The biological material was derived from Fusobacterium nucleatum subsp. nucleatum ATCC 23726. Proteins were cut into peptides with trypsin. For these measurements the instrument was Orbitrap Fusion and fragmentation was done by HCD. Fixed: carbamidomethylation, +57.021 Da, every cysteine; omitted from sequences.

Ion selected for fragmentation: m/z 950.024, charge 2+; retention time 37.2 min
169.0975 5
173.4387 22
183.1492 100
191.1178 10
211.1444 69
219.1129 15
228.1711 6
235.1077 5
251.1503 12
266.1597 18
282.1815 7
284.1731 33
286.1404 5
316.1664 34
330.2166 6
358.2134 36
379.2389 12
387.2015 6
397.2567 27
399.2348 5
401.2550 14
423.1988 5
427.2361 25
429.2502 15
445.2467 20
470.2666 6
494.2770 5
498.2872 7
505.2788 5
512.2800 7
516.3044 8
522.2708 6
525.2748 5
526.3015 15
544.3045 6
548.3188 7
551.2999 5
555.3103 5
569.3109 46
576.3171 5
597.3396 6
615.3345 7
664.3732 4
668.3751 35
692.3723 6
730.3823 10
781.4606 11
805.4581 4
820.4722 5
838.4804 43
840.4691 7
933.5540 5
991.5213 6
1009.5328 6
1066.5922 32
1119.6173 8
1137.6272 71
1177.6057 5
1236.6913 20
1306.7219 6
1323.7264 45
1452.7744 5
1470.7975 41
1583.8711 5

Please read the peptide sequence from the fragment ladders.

Converting the precursor at m/z 950.024 (2+) to neutral mass gives 1898.033 Da.

We read the y series from the C-terminus, starting from water plus a proton (19.018):
y2 284.1731: +265.1553 = a gap that could be H + K
y3 397.2567: +113.0836 = L/I
y4 512.2800: +115.0233 = D
y5 569.3109: +57.0309 = G
y6 668.3751: +99.0642 = V
y7 781.4606: +113.0855 = L/I
y8 838.4804: +57.0198 = G
y10 1066.5922: +228.1118 = a gap that could be D + L/I, or E + V, or M + P
y11 1137.6272: +71.0350 = A
y12 1236.6913: +99.0641 = V
y13 1323.7264: +87.0351 = S
y14 1470.7975: +147.0711 = F
y15 1583.8711: +113.0736 = L/I
Final y -> MH+: 315.17 = residues left unassigned

b ions read from the N-terminal end; the starting point is a proton (1.007):
b2 219.1129: +218.1056 = a gap that could be A + F
b3 316.1664: +97.0535 = P
b4 429.2502: +113.0838 = L/I
b5 576.3171: +147.0669 = F

These steps get as far as [218.1056 Da]PLFSVA[228.1118 Da]GLVGDL[265.1553 Da], leaving the gaps open. Any L could be I.

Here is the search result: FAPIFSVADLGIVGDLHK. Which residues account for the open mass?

218.1056 = FA (calculated 218.106)
228.1118 = DL (calculated 228.111)
265.1553 = HK (calculated 265.154)
Peptide mass: 1898.030 Da (calculated).

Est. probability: 0.99
Assignments: int(AP) = 169.0975 | int(PI-CO) = 183.1492 | a2 = 191.1178 | int(PI) = 211.1444 | b2 = 219.1129 | int(FS) = 235.1077 | int(LH) = 251.1503 | y2-H2O = 266.1597 | int(API) = 282.1815 | y2 = 284.1731 | int(VAD) = 286.1404 | b3 = 316.1664 | int(PIF) = 358.2134 | y3 = 397.2567 | a4 = 401.2550 | int(GDLH) = 423.1988 | b4 = 429.2502 | int(PIFS) = 445.2467 | y4-H2O = 494.2770 | y4 = 512.2800 | y5-H2O = 551.2999 | y5 = 569.3109 | b5 = 576.3171 | y6 = 668.3751 | y7 = 781.4606 | y8-H2O = 820.4722 | y8 = 838.4804 | y9-H2O = 933.5540 | y10 = 1066.5922 | y11-H2O = 1119.6173 | y11 = 1137.6272 | y12 = 1236.6913 | y13 = 1323.7264 | y14-H2O = 1452.7744 | y14 = 1470.7975 | y15 = 1583.8711